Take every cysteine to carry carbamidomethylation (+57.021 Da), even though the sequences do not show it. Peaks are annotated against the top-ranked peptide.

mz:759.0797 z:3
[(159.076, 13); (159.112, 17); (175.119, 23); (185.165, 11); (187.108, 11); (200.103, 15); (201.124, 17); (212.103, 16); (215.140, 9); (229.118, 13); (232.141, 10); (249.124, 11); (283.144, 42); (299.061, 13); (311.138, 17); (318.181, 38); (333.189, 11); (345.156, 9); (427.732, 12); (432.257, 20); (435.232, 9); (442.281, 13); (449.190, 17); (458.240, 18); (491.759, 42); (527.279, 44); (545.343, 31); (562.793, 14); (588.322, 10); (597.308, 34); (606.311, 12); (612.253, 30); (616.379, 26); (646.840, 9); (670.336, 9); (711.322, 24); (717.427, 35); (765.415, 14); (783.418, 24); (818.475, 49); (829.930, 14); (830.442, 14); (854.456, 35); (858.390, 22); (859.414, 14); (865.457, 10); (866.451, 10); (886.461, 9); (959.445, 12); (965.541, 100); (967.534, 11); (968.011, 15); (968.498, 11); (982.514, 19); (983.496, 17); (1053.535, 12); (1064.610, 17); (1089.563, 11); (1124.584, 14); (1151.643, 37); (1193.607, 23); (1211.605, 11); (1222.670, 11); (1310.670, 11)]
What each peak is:
a2+	159.076
internal SV-CO	159.112
y1+	175.119
internal SV	187.108
internal AQ	200.103
internal VT	201.124
y2+	232.141
internal FT	249.124
y3+	333.189
b8++	427.732
y4+	432.257
b9++	491.759
b10++	527.279
y5+	545.343
b11++	562.793
b12-H2O++	597.308
b12++	606.311
y6+	616.379
b13-H2O++	646.840
b6+	670.336
y7+	717.427
b7-H2O+	765.415
b7+	783.418
y8+	818.475
b16++	830.442
b8+	854.456
y9+	965.541
b9+	982.514
y10+	1064.610
b11+	1124.584
y11+	1151.643
b12-H2O+	1193.607
b12+	1211.605
y12+	1222.670
Putative IDs:
1. EGMRPVLAQAASVFTTAIVTGR [99%]
Mods: none | Formula: C99H167N29O30S | Error: +0.8 ppm | Share of listed intensity explained: 63% | Cleavages seen: 16 of 21 | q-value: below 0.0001 | From protein: Trehalose 6-phosphate phosphatase (TPP, D8LC06) | Position in protein: 74-95 | Organism: Ectocarpus siliculosus

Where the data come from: The material is from Ectocarpus siliculosus. The sample: strain: Ec32; material: histones from isolated nuclei; extract: acid-extracted histones, SDS-PAGE gel band, protease digest. The digestion used trypsin. Precursors were fragmented using HCD; instrument: Q Exactive HF-X.